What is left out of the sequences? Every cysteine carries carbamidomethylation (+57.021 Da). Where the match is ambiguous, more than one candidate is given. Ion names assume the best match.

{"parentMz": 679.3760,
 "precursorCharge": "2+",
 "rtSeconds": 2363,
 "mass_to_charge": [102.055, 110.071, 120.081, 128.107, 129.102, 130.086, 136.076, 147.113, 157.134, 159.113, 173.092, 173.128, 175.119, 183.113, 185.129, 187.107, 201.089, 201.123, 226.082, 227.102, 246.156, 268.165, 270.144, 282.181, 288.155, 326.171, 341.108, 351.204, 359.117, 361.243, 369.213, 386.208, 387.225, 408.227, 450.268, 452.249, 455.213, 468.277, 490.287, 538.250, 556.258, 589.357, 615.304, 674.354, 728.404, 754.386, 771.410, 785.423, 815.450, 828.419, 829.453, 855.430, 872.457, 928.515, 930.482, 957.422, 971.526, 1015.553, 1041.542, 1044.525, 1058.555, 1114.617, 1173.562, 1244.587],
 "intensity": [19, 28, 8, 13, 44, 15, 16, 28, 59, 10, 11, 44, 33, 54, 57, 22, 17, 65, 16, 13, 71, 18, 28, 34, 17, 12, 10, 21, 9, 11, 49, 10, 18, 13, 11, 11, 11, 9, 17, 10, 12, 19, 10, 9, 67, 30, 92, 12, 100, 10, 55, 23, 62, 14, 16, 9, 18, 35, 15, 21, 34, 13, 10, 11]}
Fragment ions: 175.119 = y1, 246.156 = y2, 674.354 = y6, 771.410 = y7, 386.208 = y7++, 872.457 = y8, 971.526 = y9, 1058.555 = y10, 201.123 = b2, 387.225 = b4, 754.386 = y7-NH3, 855.430 = y8-NH3, 183.113 = b2-H2O, 282.181 = b3-H2O, 369.213 = b4-H2O, 468.277 = b5-H2O, 490.287 = b10-H2O++, 173.128 = a2, 159.113 = internal-VS-CO, 187.107 = internal-VS, 270.144 = internal-TPA, 288.155 = internal-TVS
Top candidate: VTVSVTPAK[Carbamyl]ADAR
Confidence: probable
Alternative assignments: n/a
Elemental formula: C57H100N18O20; Precursor mass error: +1.0 ppm; Share of listed intensity explained: 45%; Bond coverage: 8 of 12; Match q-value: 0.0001; Protein: Dolichyl-diphosphooligosaccharide--protein glycosyltransferase subunit 2 (DPMN_069810, A0A9D3YZQ2); Residues: 347-359; Species: Dreissena polymorpha; Measured neutral mass: 1356.737 Da; Residues the ladder does not order: V1-T2, A8-D11

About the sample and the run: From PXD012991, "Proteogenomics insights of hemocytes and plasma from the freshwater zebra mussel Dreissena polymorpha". Sample species: Dreissena polymorpha. The proteins underwent trypsin digestion. The spectra were recorded on Q Exactive.